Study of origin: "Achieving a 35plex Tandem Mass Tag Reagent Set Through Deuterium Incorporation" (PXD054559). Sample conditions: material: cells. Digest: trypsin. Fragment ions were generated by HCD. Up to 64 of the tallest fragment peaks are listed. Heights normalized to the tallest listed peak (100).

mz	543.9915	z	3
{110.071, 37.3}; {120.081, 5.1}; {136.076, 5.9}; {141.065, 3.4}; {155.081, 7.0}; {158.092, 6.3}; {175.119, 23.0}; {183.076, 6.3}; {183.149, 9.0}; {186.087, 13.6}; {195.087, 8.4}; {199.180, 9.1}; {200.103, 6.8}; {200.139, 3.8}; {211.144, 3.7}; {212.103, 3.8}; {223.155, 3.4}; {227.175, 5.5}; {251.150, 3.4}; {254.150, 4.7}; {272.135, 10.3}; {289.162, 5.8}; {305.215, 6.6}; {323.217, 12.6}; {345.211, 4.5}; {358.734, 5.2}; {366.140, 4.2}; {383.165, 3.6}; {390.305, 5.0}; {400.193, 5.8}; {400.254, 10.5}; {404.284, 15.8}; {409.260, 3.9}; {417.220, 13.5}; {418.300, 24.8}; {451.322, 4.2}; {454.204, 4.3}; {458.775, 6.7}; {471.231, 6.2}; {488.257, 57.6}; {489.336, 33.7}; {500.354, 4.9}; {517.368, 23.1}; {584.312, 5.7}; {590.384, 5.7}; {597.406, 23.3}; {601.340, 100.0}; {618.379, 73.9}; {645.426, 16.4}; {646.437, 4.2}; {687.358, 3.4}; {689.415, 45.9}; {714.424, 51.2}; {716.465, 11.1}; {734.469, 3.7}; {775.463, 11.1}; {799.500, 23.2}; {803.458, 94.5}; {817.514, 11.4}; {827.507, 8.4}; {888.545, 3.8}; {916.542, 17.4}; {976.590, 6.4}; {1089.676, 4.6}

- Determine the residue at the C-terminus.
  The residue is arginine (R).

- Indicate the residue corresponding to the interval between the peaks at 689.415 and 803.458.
  Taking the difference yields 114.043, in agreement with asparagine (N), residue mass 114.043.

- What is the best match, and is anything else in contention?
  [TMTpro]-LAEANLLLAQNR - 0.99

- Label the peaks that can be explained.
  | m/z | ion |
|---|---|
| 158.092 | y1-17 |
| 175.119 | y1 |
| 186.087 | int(AN) |
| 199.180 | int(LL-28) |
| 200.103 | int(AQ) |
| 227.175 | int(LL) |
| 272.135 | y2-17 |
| 289.162 | y2 |
| 305.215 | intact tag |
| 390.305 | a1 |
| 400.193 | y3-17 |
| 417.220 | y3 |
| 418.300 | b1 |
| 471.231 | y4-17 |
| 488.257 | y4 |
| 489.336 | b2 |
| 584.312 | y5-17 |
| 590.384 | a3 |
| 601.340 | y5 |
| 618.379 | b3 |
| 689.415 | b4 |
| 714.424 | y6 |
| 775.463 | a5 |
| 803.458 | b5 |
| 827.507 | y7 |
| 888.545 | a6 |
| 916.542 | b6 |

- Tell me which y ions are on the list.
  y1, y2, y3, y4, y5, y6 and y7.